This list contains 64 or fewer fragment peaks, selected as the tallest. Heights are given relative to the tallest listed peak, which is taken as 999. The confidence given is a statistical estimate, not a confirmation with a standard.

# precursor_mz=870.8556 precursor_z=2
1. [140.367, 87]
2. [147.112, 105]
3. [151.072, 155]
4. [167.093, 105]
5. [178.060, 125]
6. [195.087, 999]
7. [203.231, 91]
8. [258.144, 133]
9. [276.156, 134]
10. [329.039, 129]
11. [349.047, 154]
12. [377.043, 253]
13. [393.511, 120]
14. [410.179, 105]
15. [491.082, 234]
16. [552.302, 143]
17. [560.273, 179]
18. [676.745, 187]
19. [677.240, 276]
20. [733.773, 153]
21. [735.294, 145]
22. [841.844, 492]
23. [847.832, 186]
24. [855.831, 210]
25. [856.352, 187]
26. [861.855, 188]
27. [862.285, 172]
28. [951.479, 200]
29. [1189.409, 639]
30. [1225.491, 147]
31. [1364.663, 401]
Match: GHENVEAAQAEYIEK with an iron(III) ion in place of three protons (+52.911 Da); the site is not settled
Assignment confidence: high
Interpreted peaks:
147.11  y1
276.16  y2
552.30  y4
951.48  y8
1364.66  y12
195.09  b2
377.04  b3
491.08  b4
1189.41  b11
676.75  b12^2
258.14  y2-18
167.09  a2
349.05  a3
861.86  parent-18^2

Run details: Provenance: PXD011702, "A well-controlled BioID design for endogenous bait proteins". The specimen is from Homo sapiens. Cleaved with trypsin. Instrument: Q Exactive. Fragment m/z values are singly charged equivalents where a charge could be assigned, and as recorded otherwise.